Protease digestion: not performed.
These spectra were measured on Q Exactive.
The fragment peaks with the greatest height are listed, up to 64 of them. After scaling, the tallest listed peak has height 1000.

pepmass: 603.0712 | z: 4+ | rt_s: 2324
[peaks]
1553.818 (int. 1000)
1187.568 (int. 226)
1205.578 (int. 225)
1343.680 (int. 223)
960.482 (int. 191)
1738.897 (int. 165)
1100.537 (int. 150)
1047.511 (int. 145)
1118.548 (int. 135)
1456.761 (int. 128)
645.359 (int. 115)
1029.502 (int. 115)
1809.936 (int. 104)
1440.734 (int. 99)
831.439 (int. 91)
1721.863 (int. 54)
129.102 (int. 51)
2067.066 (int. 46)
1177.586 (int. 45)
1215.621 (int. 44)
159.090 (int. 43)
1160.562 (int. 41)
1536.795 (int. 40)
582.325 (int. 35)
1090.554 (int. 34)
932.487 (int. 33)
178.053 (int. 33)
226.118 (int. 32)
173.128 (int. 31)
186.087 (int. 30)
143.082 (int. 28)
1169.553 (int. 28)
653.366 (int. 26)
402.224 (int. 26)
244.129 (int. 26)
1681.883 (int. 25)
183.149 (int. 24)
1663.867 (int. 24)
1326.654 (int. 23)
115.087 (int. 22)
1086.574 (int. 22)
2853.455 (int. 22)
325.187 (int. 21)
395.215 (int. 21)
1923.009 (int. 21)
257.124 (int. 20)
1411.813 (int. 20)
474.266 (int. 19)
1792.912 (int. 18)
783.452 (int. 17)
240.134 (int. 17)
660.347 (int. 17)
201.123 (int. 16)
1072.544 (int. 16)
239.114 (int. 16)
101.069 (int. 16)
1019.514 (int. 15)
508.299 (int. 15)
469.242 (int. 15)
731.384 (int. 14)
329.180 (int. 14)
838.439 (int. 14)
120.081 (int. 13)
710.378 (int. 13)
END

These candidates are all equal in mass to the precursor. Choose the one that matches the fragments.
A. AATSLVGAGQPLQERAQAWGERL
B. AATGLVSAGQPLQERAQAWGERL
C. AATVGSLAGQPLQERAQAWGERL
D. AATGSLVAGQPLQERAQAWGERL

AATVGSLAGQPLQERAQAWGERL, candidate C. Matched fragment ions of the b and y series: 13 for A, 13 for B, 15 for C and 13 for D.

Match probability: 0.99
Interpreted peaks: 115.087 a2; 143.082 b2; 159.090 imm W; 173.128 int TV-CO; 186.087 int GQ; 201.123 int TV; 226.118 b3-H2O; 244.129 b3; 257.124 int AGQ; 325.187 b4-H2O; 329.180 int ATVG; 469.242 b6-H2O; 474.266 y4; 582.325 b7-H2O; 653.366 b8-H2O; 660.347 y5; 710.378 b9-H2O; 731.384 y6; 831.439 b17-NH3^2; 838.439 b10-H2O; 1086.574 y9; 1215.621 y10; 1326.654 y11-NH3; 1343.680 y11; 1456.761 y12; 1536.795 y13-NH3; 1553.818 y13; 1663.867 y14-H2O; 1681.883 y14; 1721.863 y15-NH3; 1738.897 y15; 1792.912 y16-NH3; 1809.936 y16; 1923.009 y17; 2067.066 y19